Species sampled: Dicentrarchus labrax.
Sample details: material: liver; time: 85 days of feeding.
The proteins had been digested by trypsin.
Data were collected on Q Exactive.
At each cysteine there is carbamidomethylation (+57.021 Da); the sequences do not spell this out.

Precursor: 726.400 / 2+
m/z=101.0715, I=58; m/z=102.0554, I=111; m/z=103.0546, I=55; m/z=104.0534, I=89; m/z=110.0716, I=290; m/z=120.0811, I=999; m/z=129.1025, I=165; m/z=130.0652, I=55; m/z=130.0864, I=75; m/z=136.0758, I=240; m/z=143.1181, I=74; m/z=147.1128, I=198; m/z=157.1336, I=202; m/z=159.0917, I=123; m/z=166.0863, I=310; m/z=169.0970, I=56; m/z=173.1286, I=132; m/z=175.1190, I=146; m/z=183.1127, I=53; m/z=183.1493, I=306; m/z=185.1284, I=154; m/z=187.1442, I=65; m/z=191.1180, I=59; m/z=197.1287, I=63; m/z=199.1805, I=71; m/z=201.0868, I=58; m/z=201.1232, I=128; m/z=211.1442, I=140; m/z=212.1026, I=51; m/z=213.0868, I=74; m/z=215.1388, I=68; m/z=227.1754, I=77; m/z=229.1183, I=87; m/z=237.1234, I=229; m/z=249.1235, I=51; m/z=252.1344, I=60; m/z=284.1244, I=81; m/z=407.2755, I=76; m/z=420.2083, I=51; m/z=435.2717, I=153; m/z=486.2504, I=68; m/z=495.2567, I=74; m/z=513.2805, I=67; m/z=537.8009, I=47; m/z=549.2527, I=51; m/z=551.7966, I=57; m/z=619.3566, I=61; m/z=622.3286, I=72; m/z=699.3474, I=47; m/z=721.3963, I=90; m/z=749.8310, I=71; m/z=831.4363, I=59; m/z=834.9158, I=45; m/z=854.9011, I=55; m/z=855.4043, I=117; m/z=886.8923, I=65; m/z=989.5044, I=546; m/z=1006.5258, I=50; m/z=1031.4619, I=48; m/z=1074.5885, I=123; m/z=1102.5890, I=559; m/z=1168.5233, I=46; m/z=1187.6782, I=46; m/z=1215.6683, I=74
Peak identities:
ion	m/z
y1	166.0863
y2	237.1234
b2	227.1754
b4	435.2717
b6	619.3566
b8	831.4363
b10	989.5044
b10(2+)	495.2567
b11	1102.5890
b11(2+)	551.7966
b12	1215.6683
b10-H2O(2+)	486.2504
a2	199.1805
a4	407.2755
a11	1074.5885
a12	1187.6782
int LA-CO	157.1336
int LA	185.1284
int PD	213.0868
imm H	110.0716
imm F	120.0811
Top hit: LLAHPSPDTGLLAF, 0.99
PTMs: none
Theoretical neutral mass: 1450.7820 Da
Intensity explained: 53%
Bond coverage: 8 of 13
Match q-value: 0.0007
Protein's organism: Dicentrarchus labrax
Observed mass: 1450.785 Da
Cleavage: one end was not made by the enzyme